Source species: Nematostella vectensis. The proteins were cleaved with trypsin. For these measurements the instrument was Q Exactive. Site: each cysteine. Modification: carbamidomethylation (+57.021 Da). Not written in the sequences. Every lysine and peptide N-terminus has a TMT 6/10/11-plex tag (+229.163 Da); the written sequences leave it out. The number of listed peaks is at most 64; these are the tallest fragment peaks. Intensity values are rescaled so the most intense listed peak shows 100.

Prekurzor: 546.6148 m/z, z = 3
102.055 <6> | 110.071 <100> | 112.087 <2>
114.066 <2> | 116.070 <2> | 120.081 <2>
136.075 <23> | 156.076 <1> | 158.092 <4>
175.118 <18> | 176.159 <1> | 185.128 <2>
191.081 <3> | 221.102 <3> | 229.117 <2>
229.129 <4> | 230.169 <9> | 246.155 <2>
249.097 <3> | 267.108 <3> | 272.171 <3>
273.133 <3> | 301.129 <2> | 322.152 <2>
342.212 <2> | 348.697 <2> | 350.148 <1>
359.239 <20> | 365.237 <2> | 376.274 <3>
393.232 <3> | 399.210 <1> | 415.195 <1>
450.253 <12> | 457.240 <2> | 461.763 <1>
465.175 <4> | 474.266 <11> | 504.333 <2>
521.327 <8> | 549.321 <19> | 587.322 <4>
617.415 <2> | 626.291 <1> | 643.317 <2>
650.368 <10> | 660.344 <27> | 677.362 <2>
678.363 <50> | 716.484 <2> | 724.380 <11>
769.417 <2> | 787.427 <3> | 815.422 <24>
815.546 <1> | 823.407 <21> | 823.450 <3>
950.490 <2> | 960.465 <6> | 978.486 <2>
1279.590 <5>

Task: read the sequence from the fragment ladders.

The precursor at m/z 546.6148, charge 3+, has a neutral mass of 1636.823 Da.

Start at 19.018 (water plus a proton) and follow the y series from the C-terminus:
y1 175.118: +156.100 = R
y2 246.155: +71.037 = A
y3 359.239: +113.084 = L/I
y4 474.266: +115.027 = D
y5 660.344: +186.078 = W
y6 823.407: +163.063 = Y
y7 960.465: +137.058 = H
Going from the last y ion to the whole peptide (MH+): 677.36 = a stretch of undetermined residues

b ladder from the N-terminus, baseline proton = 1.007:
b1 393.232: +392.225 = Y with the terminal +229.16
b2 450.253: +57.021 = G
b3 549.321: +99.068 = V
b4 678.363: +129.042 = E
b5 815.422: +137.059 = H
b6 978.486: +163.064 = Y
b8 1279.590: +301.104 = perhaps D + W (order unknown)
What remains between the final b ion and the whole peptide (MH+, less water)? 340.23 = a stretch of undetermined residues

Peptide match YGVEHYWDLAR; calc. mass 1636.820 Da. Telling L from I takes more than these masses.

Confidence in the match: 99%
Annotation: 175.118 is y_1 +R; 246.155 is y_2 +A; 359.239 is y_3 +L; 474.266 is y_4 +D; 660.344 is y_5 +W; 823.407 is y_6 +Y; 960.465 is y_7 +H; 393.232 is b_1 +Y; 450.253 is b_2 +G; 549.321 is b_3 +V; 678.363 is b_4 +E; 815.422 is b_5 +H; 978.486 is b_6 +Y; 1279.590 is b_8 +WD; 158.092 is y_1-NH3; 229.129 is y_2-NH3; 342.212 is y_3-NH3; 457.240 is y_4-NH3; 643.317 is y_5-NH3; 399.210 is b_5-H2O²⁺; 365.237 is a_1; 521.327 is a_3; 650.368 is a_4; 787.427 is a_5; 950.490 is a_6; 185.128 is internal LA; 229.117 is internal VE; 249.097 is internal EH-H2O; 267.108 is internal EH; 273.133 is internal HY-CO; 301.129 is internal HY; 322.152 is internal YW-CO; 350.148 is internal YW; 415.195 is internal WDL; 465.175 is internal YWD; 102.055 is immonium E; 110.071 is immonium H; 112.087 is immonium R-NH3; 136.075 is immonium Y; 230.169 is cleaved tag